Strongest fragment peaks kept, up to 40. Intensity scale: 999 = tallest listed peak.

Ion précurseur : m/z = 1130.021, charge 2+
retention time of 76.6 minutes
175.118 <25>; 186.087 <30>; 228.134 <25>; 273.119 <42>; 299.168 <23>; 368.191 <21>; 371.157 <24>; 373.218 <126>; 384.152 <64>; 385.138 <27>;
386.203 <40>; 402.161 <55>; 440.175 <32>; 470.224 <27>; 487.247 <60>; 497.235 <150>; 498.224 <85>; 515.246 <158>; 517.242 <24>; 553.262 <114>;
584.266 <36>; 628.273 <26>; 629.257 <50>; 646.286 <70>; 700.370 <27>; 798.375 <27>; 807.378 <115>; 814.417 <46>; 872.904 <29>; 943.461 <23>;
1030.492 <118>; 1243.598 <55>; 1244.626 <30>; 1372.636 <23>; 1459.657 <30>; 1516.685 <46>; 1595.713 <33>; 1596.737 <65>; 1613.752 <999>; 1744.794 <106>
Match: ESANLMPGSENVSENAQQPTR [99%]
Mods: none
Chemical formula: C90H147N29O37S
Monoisotopic mass: 2258.0233 Da
Matched intensity: 91%
Neutral mass: 2258.027 Da
Residues whose order the peaks leave open: E1-N4, N11-V12, A16-Q18, P19-T20
Assignments: 175.12 (y1 +R) | 373.22 (y3 +PT) | 700.37 (y6 +AQQ) | 814.42 (y7 +N) | 943.46 (y8 +E) | 1030.49 (y9 +S) | 1243.60 (y11 +NV) | 1372.64 (y12 +E) | 1459.66 (y13 +S) | 1516.69 (y14 +G) | 1613.75 (y15 +P) | 807.38 (y15^2) | 1744.79 (y16 +M) | 872.90 (y16^2) | 402.16 (b4) | 515.25 (b5 +L) | 646.29 (b6 +M) | 1596.74 (y15-17) | 798.38 (y15-18^2) | 384.15 (b4-18) | 385.14 (b4-17) | 497.24 (b5-18) | 498.22 (b5-17) | 628.27 (b6-18) | 629.26 (b6-17) | 487.25 (a5) | 186.09 (internal-AN) | 228.13 (internal-NL) | 273.12 (internal-SAN) | 299.17 (internal-ANL) | 371.16 (internal-PGSE) | 386.20 (internal-SANL) | 584.27 (internal-PGSENV)

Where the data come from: organism=Arabidopsis thaliana. Sample conditions: material: seedlings; time: 8 days growth, 6 h biotin labelling; medium: liquid medium; extract: streptavidin-purified biotinylated proteins, on-bead trypsin digest. Proteins were digested with trypsin. Measurements were performed with Q Exactive Plus as the instrument.